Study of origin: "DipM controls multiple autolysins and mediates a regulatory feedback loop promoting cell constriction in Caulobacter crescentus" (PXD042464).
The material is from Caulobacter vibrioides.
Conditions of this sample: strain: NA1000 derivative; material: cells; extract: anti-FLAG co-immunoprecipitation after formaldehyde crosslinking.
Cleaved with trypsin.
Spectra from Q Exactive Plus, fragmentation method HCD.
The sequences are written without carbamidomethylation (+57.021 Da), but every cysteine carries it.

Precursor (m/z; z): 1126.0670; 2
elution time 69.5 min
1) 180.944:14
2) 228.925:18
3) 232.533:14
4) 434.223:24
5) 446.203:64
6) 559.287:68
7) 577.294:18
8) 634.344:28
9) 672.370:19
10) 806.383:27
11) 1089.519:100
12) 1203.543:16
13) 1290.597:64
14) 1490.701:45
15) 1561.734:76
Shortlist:
1) TYAGALIASLSNPWGDTVDATK, very likely
Modifications: none
Monoisotopic mass: 2250.1168 Da
Share of listed intensity explained: 92%
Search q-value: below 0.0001
Protein: Glucoamylase (CCNA_02365, A0A0H3C8W2)
Protein positions: 325-346
Stretches of unproven order: T1-L6, S9-L10, P13-W14, G15-D16, T17-V18, D19-K22
Identified fragments:
- 434.223: y4
- 446.203: b5-H2O
- 559.287: b6-H2O
- 577.294: b6
- 634.344: y6
- 672.370: b7-H2O
- 806.383: y8
- 1089.519: y10
- 1203.543: y11
- 1290.597: y12
- 1490.701: y14
- 1561.734: y15